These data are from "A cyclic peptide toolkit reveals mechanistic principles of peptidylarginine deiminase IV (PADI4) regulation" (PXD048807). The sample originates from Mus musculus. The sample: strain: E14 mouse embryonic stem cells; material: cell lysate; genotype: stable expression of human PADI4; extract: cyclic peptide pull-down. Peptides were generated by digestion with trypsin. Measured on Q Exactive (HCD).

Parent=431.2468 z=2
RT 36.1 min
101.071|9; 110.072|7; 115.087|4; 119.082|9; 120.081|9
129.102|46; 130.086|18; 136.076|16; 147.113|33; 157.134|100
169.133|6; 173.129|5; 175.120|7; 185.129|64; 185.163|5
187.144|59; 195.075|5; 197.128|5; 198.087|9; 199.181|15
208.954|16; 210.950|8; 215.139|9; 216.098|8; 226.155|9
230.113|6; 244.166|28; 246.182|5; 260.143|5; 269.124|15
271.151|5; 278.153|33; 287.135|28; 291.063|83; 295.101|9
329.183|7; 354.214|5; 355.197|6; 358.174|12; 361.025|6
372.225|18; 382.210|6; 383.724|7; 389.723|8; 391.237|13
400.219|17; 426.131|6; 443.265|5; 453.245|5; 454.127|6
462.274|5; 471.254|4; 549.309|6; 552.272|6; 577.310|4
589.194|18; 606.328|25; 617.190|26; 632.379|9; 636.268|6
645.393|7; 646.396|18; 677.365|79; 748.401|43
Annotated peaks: 147.113 -> y1 +K; 278.153 -> y2 +M; 391.237 -> y3 +I; 462.274 -> y4 +A; 549.309 -> y5 +S; 606.328 -> y6 +G; 677.365 -> y7 +A; 748.401 -> y8 +A; 185.129 -> b2 +LA; 400.219 -> b5 +AGS; 471.254 -> b6 +A; 129.102 -> y1-H2O; 130.086 -> y1-NH3; 260.143 -> y2-H2O; 382.210 -> b5-H2O; 453.245 -> b6-H2O; 157.134 -> a2; 372.225 -> a5; 198.087 -> int. AGS-H2O; 216.098 -> int. AGS; 287.135 -> int. AAGS; 329.183 -> int. GSAI
Top hit: LAAGSAIMK (confidence 99%)
Modified residues: none
Molecular formula: C37H68N10O11S
Backbone bonds with an ion: 8 of 8
From protein: Sister chromatid cohesion protein PDS5 homolog A (Pds5a, Q6A026)
Location: 889-897
Organism: Mus musculus
Precursor neutral mass: 860.479 Da